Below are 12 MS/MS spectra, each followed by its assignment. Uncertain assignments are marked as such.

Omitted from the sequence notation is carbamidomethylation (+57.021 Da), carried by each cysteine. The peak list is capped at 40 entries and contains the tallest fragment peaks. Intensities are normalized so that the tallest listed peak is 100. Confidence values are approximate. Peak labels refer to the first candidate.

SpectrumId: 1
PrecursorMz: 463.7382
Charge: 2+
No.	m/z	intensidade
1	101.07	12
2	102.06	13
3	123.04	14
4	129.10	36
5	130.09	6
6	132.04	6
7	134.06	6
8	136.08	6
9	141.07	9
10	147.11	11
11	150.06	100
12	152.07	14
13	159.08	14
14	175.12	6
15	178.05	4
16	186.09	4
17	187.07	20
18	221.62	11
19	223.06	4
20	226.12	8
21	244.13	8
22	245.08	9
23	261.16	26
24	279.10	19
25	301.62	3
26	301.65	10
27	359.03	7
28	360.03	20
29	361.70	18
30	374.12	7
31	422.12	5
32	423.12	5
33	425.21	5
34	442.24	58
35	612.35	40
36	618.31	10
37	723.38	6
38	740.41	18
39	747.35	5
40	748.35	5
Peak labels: 442.24 y4; 612.35 y6; 187.07 b2; 740.41 y7; 159.08 a2; 102.06 immonium E; 101.07 immonium Q; 221.62 y4^2; 723.38 y7-NH3; 175.12 y1; 425.21 y4-NH3
Interpretation: GEQGLP[Oxidation]GPR
Conf.: 0.65
Not ruled out: none of these - 0.35

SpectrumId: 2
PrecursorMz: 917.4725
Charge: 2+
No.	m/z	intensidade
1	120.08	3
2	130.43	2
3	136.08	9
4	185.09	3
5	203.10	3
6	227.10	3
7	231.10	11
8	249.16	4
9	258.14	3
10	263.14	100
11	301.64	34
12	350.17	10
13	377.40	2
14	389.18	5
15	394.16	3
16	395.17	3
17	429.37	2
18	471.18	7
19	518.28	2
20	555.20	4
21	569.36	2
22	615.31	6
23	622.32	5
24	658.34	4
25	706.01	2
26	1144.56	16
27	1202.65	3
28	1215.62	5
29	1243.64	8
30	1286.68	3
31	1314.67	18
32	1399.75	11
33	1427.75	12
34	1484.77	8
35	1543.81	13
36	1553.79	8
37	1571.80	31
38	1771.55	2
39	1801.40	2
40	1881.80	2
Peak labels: 263.14 y2; 1571.80 b15; 1314.67 b12; 1144.56 b10; 1543.81 a15; 1427.75 b13; 1399.75 a13; 350.17 y3; 1553.79 b15-H2O; 1243.64 b11; 1484.77 b14; 615.31 b5; 622.32 b11^2; 389.18 y4-H2O; 258.14 IGS internal; 1286.68 a12; 120.08 immonium F; 185.09 SP internal
Interpretation: SEELRPGEFVVAIGSPF
Conf.: 0.90
PTMs: none

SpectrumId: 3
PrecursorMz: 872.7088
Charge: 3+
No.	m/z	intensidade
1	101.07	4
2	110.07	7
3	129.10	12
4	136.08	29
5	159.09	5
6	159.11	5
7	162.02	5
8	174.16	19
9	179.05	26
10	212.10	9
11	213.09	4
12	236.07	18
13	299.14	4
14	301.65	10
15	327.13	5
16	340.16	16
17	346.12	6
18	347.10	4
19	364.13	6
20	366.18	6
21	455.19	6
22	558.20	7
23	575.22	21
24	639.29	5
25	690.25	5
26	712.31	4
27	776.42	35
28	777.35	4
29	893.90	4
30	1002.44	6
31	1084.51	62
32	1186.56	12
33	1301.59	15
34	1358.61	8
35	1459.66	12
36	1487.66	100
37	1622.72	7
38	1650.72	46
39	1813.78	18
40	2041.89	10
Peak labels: 1487.66 b13; 1650.72 b14; 136.08 immonium Y; 179.05 y1; 575.22 y5; 236.07 y2; 1813.78 b15; 340.16 PNQ internal; 1301.59 b11; 1186.56 b10; 1459.66 a13; 2041.89 b17; 212.10 PN internal; 1358.61 b12; 558.20 y5-NH3; 110.07 immonium H; 1622.72 a14; 364.13 y3; 366.18 b3; 1002.44 b8; 346.12 y3-H2O; 455.19 DPNQ internal; 690.25 y6; 327.13 DPN internal; 639.29 b5; 213.09 DP internal; 347.10 y3-NH3; 101.07 immonium Q
Interpretation: DLHLCHPELADGEYYIDPNQGC
Conf.: 0.99
PTMs: only the fixed ones
Protein match: Collagen alpha-1(V) chain isoform X2 (col5a1.L, A0A8J1LHZ2)
Protein's organism: Xenopus laevis

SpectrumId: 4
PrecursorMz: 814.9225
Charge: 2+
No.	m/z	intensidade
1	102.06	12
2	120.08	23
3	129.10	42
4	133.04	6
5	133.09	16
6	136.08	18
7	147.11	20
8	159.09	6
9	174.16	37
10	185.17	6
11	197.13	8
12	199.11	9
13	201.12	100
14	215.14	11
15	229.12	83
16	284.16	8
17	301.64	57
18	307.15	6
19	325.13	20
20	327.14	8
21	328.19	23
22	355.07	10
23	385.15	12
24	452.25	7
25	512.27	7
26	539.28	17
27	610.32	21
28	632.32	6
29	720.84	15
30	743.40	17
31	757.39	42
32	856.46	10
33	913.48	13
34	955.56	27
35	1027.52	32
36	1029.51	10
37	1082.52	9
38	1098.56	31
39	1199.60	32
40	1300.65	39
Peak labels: 201.12 a2; 229.12 b2; 129.10 y1-H2O; 757.39 y7; 1300.65 y13; 1199.60 y12; 1027.52 y10; 1098.56 y11; 120.08 immonium F; 328.19 b3; 610.32 y6; 147.11 y1; 539.28 y5; 913.48 y9; 856.46 y8; 512.27 b5-H2O; 452.25 y4
Interpretation: DIVTTANGVFASSAFK as its M+1 isotope
Conf.: 0.99
PTMs: none

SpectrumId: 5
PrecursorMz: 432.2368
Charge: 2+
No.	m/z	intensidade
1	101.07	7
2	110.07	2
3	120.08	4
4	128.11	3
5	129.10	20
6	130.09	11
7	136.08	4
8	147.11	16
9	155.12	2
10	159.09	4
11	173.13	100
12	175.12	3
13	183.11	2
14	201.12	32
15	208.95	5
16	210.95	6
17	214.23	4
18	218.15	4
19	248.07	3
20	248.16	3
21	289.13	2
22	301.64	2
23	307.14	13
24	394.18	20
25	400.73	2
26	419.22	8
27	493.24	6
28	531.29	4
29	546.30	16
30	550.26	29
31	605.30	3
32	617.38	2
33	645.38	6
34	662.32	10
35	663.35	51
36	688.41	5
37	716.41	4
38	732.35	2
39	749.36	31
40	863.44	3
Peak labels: 173.13 a2; 663.35 y6; 201.12 b2; 550.26 y5; 129.10 y1-H2O; 394.18 y3; 147.11 y1; 307.14 y2; 130.09 y1-NH3; 493.24 y4; 248.07 SC internal; 289.13 y2-H2O; 183.11 b2-H2O
Interpretation: TVLGVSCK
Conf.: 0.99
PTMs: only the fixed ones

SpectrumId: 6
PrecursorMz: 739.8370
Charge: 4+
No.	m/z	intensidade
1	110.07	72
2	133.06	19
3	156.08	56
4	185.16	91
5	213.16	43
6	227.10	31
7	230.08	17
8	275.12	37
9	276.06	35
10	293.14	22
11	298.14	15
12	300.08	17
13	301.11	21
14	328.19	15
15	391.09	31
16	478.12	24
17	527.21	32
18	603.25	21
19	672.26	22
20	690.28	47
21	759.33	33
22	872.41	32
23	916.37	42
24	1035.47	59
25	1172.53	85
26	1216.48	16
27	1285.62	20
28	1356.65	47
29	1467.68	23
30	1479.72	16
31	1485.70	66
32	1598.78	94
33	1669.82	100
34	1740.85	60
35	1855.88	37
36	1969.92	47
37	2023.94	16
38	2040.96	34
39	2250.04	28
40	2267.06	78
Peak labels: 1669.82 y14; 1598.78 y13; 185.16 a2; 1172.53 y9; 2267.06 y20; 110.07 immonium H; 1485.70 y12; 1740.85 y15; 1035.47 y8; 156.08 y1; 1969.92 y17; 690.28 b6; 1356.65 y11; 213.16 b2; 916.37 b8; 1855.88 y16; 275.12 y2-H2O; 276.06 DC internal; 2040.96 y18; 759.33 y6; 527.21 y4-NH3; 872.41 y7; 391.09 DCD internal; 227.10 PE internal; 2250.04 y20-NH3; 478.12 DCDS internal; 1467.68 y12-H2O; 293.14 y2; 672.26 b6-H2O; 301.11 AND internal; 603.25 b5; 1285.62 y10; 230.08 ND internal; 1216.48 b11; 2023.94 y18-NH3; 328.19 b3; 298.14 PEA internal
Interpretation: IVDCDSPEANDAALEALHYINTNHHH
Conf.: 0.99
PTMs: only the fixed ones

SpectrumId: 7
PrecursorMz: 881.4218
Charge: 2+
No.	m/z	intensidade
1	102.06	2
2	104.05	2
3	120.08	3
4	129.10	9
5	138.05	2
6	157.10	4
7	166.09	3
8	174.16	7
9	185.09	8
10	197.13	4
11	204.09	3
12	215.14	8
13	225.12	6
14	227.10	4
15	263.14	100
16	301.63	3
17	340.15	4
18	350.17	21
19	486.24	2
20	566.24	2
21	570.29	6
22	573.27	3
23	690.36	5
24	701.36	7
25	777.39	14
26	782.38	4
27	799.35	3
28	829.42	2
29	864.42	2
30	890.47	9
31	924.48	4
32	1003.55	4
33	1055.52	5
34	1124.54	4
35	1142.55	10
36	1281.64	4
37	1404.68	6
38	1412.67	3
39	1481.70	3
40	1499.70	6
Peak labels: 263.14 y2; 350.17 y3; 215.14 a2; 185.09 PS internal; 1404.68 y13; 225.12 b2-H2O; 570.29 PESQK internal; 1499.70 b14; 340.15 b3-H2O; 1281.64 b12; 227.10 PE internal; 157.10 PS-CO internal; 573.27 PSAVMS internal; 799.35 b7; 1481.70 b14-H2O; 166.09 y1; 1412.67 b13; 120.08 immonium F; 104.05 immonium M; 486.24 PSAVM internal; 566.24 b5-H2O; 102.06 a1
Interpretation: EIDPESQKPSAVMSPF
Conf.: 0.90
PTMs: none
Protein match: Alpha-2-antiplasmin isoform X1 (serpinf2.L, A0A1L8HD88)
Protein's organism: Xenopus laevis

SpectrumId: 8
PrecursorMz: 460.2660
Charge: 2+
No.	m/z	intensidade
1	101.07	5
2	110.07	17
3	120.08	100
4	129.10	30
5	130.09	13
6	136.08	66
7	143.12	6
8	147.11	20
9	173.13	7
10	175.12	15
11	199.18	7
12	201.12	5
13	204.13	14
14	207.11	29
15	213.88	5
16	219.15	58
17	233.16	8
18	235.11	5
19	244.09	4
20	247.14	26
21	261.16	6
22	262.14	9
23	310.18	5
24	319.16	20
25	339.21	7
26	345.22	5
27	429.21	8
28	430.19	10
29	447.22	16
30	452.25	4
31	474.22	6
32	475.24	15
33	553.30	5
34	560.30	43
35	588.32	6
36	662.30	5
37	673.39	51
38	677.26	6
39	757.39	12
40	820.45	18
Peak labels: 120.08 immonium F; 219.15 a2; 673.39 y6; 560.30 y5; 129.10 y1-H2O; 247.14 b2; 147.11 y1; 319.16 y3; 820.45 y7; 447.22 y4; 204.13 y2; 130.09 y1-NH3; 430.19 y4-NH3; 233.16 FI-CO internal; 429.21 y4-H2O; 261.16 FI internal; 101.07 immonium Q; 244.09 QN[Deamidated] internal
Interpretation: VFILQN[Deamidated]GK
Conf.: 0.99
PTMs: deamidation on N6

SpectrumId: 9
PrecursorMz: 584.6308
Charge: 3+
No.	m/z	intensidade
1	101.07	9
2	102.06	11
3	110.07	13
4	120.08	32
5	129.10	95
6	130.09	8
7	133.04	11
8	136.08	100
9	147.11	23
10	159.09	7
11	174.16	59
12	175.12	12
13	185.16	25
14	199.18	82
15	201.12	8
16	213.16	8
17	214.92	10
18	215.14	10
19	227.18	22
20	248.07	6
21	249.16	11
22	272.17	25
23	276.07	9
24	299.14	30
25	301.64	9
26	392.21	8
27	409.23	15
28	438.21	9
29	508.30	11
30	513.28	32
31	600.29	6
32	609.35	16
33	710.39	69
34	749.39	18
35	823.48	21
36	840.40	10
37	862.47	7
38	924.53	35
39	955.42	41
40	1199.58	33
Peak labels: 136.08 immonium Y; 199.18 a2; 710.39 y6; 924.53 y8; 1199.58 y10; 272.17 y2; 227.18 b2; 823.48 y7; 609.35 y5; 409.23 y3; 110.07 immonium H; 175.12 y1; 133.04 immonium C(cam); 508.30 y4; 215.14 TI internal; 276.07 N[Deamidated]C internal; 201.12 TV internal; 392.21 y3-NH3; 600.29 y10^2; 248.07 N[Deamidated]C-CO internal
Interpretation: LIYYN[Deamidated]CTITTVHPR
Conf.: 0.90
PTMs: deamidation on N5

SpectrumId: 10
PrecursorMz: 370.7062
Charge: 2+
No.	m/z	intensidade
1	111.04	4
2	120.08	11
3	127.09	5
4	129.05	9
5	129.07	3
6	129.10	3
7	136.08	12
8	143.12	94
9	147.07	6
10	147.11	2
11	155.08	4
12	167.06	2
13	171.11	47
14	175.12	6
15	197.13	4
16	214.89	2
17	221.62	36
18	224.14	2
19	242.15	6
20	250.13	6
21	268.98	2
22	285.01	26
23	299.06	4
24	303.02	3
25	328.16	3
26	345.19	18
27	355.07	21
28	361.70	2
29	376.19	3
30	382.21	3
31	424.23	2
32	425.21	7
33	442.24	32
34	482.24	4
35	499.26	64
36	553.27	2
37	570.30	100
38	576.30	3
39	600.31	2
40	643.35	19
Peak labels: 570.30 y6; 143.12 a2; 499.26 y5; 171.11 b2; 221.62 y4^2; 442.24 y4; 345.19 y3; 425.21 y4-NH3; 175.12 y1; 242.15 b3; 250.13 y5^2; 127.09 GP-CO internal; 155.08 GP internal; 482.24 y5-NH3; 129.07 AG internal; 328.16 y3-NH3; 361.70 precursor-H2O^2; 553.27 y6-NH3; 424.23 y4-H2O; 224.14 b3-H2O
Interpretation: GIAGPP[Oxidation]GR
Conf.: 0.35
Not ruled out: GLAGPP[Oxidation]GR - 0.35; none of these - 0.30

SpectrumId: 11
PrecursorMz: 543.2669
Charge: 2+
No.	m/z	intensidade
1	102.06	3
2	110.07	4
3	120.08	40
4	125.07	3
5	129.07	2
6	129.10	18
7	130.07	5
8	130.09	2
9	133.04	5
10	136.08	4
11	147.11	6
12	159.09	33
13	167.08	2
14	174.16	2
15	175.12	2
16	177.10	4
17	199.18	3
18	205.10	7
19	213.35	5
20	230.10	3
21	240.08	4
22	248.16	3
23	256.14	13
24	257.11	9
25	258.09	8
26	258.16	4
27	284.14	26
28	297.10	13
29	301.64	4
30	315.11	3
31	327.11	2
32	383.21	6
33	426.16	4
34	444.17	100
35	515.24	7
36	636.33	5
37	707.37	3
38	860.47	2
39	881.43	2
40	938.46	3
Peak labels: 120.08 immonium F; 159.09 immonium W; 129.10 y1-H2O; 205.10 b2; 147.11 y1; 636.33 y5; 177.10 a2; 248.16 y2; 938.46 y9; 707.37 y6; 881.43 y8; 130.09 y1-NH3
Interpretation: FGSSAGLW[Dioxidation]TK
Conf.: 0.70
Not ruled out: none of these - 0.30

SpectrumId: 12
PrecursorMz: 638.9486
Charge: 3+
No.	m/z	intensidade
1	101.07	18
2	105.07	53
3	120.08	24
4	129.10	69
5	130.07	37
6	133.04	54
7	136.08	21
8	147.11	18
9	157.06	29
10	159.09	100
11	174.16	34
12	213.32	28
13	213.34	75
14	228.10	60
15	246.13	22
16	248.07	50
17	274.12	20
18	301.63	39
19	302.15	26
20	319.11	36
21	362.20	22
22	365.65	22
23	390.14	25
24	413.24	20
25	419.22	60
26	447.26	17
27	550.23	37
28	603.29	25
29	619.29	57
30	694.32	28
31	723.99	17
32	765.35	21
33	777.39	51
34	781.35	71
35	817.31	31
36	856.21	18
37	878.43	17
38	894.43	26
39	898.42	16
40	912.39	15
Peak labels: 159.09 immonium W; 781.35 y7; 129.10 y1-H2O; 419.22 y4; 619.29 y5-H2O; 133.04 immonium C(cam); 248.07 b2; 319.11 b3; 694.32 y6; 894.43 y8; 390.14 b4; 362.20 y3; 147.11 y1
Interpretation: SCAAAGTECLISGW[Dioxidation]GNTK
Conf.: 0.90
PTMs: dioxidation on W14
Protein match: Trypsin (P00761)
Protein's organism: Sus scrofa

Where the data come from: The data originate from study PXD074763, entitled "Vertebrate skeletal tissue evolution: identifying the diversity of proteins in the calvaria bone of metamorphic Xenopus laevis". Taxon: Xenopus laevis. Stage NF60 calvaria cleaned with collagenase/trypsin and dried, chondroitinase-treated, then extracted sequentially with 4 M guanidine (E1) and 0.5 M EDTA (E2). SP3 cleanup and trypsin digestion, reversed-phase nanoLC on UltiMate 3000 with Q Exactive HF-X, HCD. Proteolysis was carried out with trypsin. Run on Q Exactive HF-X. Peaks come from MaxQuant's processed lists, in which most multiply charged fragments are given as 1+.